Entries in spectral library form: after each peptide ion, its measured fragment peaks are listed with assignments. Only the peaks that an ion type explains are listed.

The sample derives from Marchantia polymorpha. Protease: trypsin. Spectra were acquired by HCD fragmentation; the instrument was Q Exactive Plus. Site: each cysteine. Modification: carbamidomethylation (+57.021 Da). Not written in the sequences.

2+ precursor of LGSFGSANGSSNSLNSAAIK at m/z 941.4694
120.0805|43 (imm. F)
129.1027|15 (y1-18)
130.0862|17 (y1-17)
147.1124|60 (y1)
207.1120|15 (int(SF-28))
235.1077|12 (int(SF))
240.1345|19 (b3-18)
258.1449|22 (b3)
260.1955|22 (y2)
292.1268|17 (int(GSF))
331.2329|39 (y3)
402.2696|24 (y4)
489.3017|33 (y5)
602.2922|28 (b7-18)
603.3422|34 (y6)
716.4327|17 (y7)
803.4523|42 (y8)
804.3776|14 (y17-17^2)
812.8933|20 (y17^2)
847.4080|14 (y18-18^2)
856.4183|14 (y18^2)
884.9177|16 (y19^2)
917.4930|25 (y9)
932.4555|25 (p-18^2)
932.9464|40 (p-17^2)
1004.5268|59 (y10)
1091.5625|50 (y11)
1148.5854|92 (y12)
1245.5922|21 (y13-17)
1262.6227|100 (y13)
1333.6803|53 (y14)
1477.7268|68 (y16)
Certainty: 99%

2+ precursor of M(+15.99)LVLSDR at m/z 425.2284
158.0916|7 (y1-17)
175.1188|59 (y1)
197.1288|9 (b2-64)
233.1313|89 (a2)
261.1269|26 (b2)
290.1468|6 (y2)
296.1965|12 (b3-64)
360.1509|6 (y3-17)
360.1942|27 (b3)
377.1774|34 (y3)
393.2290|41 (p-64^2)
416.7155|8 (p-17^2)
473.2350|8 (y4-17)
490.2617|84 (y4)
589.3299|100 (y5)
702.4152|18 (y6)
Certainty: 99%

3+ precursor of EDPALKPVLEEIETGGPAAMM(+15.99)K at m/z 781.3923
102.0550|55 (a1)
129.1019|31 (y1-18)
147.1121|16 (y1)
169.0965|19 (int(PA))
197.1277|13 (int(PV))
213.0867|13 (int(DP))
215.1381|22 (int(LE-28))
227.0649|15 (b2-18)
231.0964|11 (int(ET))
243.1330|37 (int(LE))
245.0757|23 (b2)
259.0910|17 (int(EE))
282.1800|14 (int(PAL))
294.1470|26 (y2)
324.1165|13 (b3-18)
332.6604|30 (y6^2)
354.1669|10 (int(LEE-18))
372.1732|20 (int(LEE))
395.1547|29 (b4-18)
410.2755|11 (int(PALK))
413.1658|19 (b4)
425.1868|35 (y3)
432.2264|10 (y4-64)
438.3056|13 (int(LKPV))
439.2535|12 (int(PVLE))
496.2232|33 (y4)
508.2386|14 (b5-18)
526.2480|34 (b5)
568.2997|15 (int(PVLEE))
600.3154|21 (y6-64)
611.3203|29 (b11^2)
657.3344|24 (y7-64)
664.3132|57 (y6)
714.3565|42 (y8-64)
721.3324|66 (y7)
778.3561|100 (y8)
815.4041|42 (y9-64)
832.4542|11 (b8-18)
879.4030|97 (y9)
944.4473|26 (y10-64)
963.5437|12 (b9)
990.4333|20 (y10-18)
1008.4412|58 (y10)
1092.5916|20 (b10)
1121.5385|11 (y11)
1203.6201|17 (b11-18)
1221.6326|67 (b11)
Certainty: 95%

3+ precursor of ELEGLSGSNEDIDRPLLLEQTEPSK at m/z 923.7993
102.0551|13 (a1)
129.1021|4 (y1-18)
143.1175|4 (int(GL-28))
147.1124|4 (y1)
171.1123|4 (int(GL))
187.0708|23 (int(EG))
199.1068|4 (int(EP-28))
215.1385|46 (a2)
225.1227|25 (b2-18)
227.1018|13 (int(EP))
234.1446|4 (y2)
243.1333|25 (b2)
300.1543|8 (int(LEG))
313.1869|3 (y3-18)
331.1966|41 (y3)
354.1654|10 (b3-18)
372.1758|5 (b3)
411.1861|26 (b4-18)
429.1966|9 (b4)
514.2864|9 (a5)
524.2698|5 (b5-18)
542.2791|4 (b5)
561.2866|3 (y5)
611.3027|5 (b6-18)
689.3440|5 (y6)
705.8999|5 (y12^2)
763.4138|4 (y13^2)
819.9555|7 (y14^2)
877.4700|7 (y15^2)
931.4712|4 (y8)
941.9913|4 (y16^2)
999.0101|9 (y17^2)
1042.5281|12 (y18^2)
1044.5532|3 (y9)
1062.0370|3 (y19-18^2)
1071.0385|48 (y19^2)
1105.5475|6 (y20-18^2)
1106.0459|9 (y20-17^2)
1114.5531|100 (y20^2)
1155.5758|7 (b21^2)
1171.0972|12 (y21^2)
1191.1003|4 (y22-17^2)
1199.6080|34 (y22^2)
1254.6926|3 (y11)
1255.1255|5 (y23-18^2)
1264.1370|16 (y23^2)
Certainty: 99%

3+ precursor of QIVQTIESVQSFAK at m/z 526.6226
101.0712|22 (a1)
102.0551|26 (imm. E)
120.0808|19 (imm. F)
129.1021|13 (y1-18)
130.0860|10 (y1-17)
147.1124|20 (y1)
159.1124|22 (int(SV-28))
187.1075|9 (int(SV))
187.1438|9 (int(TI-28))
197.1279|21 (int(TI-18))
198.0863|7 (int(QS-18))
212.1022|15 (int(QT-18))
214.1546|18 (a2)
215.1386|7 (int(TI))
216.0974|6 (int(QS))
218.1493|20 (y2)
224.1391|6 (b2-18)
228.1338|21 (int(VQ))
230.1120|9 (int(QT))
242.1496|23 (b2)
243.1329|6 (int(IE))
311.1699|15 (int(VQT-18))
315.1651|8 (int(SVQ))
323.2067|9 (b3-18)
324.1913|10 (b3-17)
329.1805|10 (int(VQT))
341.2172|23 (b3)
365.2177|17 (y3)
434.2008|6 (int(QSFA))
451.2654|17 (b4-18)
452.2497|54 (y4)
469.2751|18 (b4)
552.3129|50 (b5-18)
553.2996|22 (b5-17)
562.2985|14 (y5-18)
563.2814|30 (y5-17)
570.3231|54 (b5)
580.3074|53 (y5)
665.3962|9 (b6-18)
679.3761|21 (y6)
766.4078|67 (y7)
877.4387|27 (y8-18)
895.4493|100 (y8)
Certainty: 99%